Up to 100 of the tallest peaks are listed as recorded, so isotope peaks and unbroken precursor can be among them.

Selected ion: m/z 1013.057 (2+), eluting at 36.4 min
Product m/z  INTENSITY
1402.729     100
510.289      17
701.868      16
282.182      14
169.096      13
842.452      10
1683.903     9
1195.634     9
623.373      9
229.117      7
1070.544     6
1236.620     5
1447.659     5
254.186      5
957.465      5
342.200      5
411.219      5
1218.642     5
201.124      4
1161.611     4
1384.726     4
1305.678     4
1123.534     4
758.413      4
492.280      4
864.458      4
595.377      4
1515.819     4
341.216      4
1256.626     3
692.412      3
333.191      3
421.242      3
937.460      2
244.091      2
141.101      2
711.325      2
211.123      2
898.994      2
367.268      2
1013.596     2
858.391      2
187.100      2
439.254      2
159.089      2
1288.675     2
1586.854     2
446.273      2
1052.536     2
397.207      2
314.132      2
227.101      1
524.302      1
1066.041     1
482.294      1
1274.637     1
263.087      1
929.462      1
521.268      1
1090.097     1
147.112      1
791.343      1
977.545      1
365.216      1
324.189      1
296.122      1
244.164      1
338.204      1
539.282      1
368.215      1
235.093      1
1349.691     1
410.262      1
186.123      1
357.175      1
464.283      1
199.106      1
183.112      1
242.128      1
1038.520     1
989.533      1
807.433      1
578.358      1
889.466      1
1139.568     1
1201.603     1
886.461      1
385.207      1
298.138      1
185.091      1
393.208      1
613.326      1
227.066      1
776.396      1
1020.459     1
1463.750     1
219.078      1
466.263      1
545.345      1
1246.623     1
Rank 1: EVLPAIPSGPSLGDFVLWK
Match confidence: secure
PTMs: none | Formula: C97H149N21O26 | Explained intensity: 72% | Bonds covered: 16 of 18 | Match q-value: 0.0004 | Precursor neutral mass: 2024.099 Da
Peaks accounted for: 1402.729 y13, 510.289 b5, 701.868 y13^2, 282.182 int(LPA), 169.096 int(PA), 842.452 y16^2, 1683.903 y16, 623.373 b6, 229.117 b2, 342.200 b3, 1218.642 y11, 201.124 a2, 1161.611 y10, 1384.726 y13-H2O, 1305.678 y12, 758.413 y14^2, 492.280 b5-H2O, 864.458 y7, 595.377 a6, 1515.819 y14, 692.412 y5, 333.191 y2, 421.242 b4-H2O, 141.101 int(PA-CO), 898.994 y17^2, 439.254 b4, 159.089 imm(W), 1586.854 y15, 446.273 y3, 482.294 a5, 147.112 y1, 977.545 y8, 324.189 b3-H2O, 539.282 int(PSGPSL), 807.433 y6, 1201.603 y11-NH3, 185.091 int(PS), 466.263 int(PAIPS), 545.345 y4

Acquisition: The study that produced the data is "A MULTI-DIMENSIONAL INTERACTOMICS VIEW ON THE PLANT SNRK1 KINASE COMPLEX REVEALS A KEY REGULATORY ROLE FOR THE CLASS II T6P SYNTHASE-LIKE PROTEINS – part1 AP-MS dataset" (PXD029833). The sample was obtained from Arabidopsis thaliana. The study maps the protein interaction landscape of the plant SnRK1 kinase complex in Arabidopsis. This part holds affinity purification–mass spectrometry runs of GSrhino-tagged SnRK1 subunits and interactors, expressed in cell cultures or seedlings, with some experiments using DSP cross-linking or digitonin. Digested with trypsin.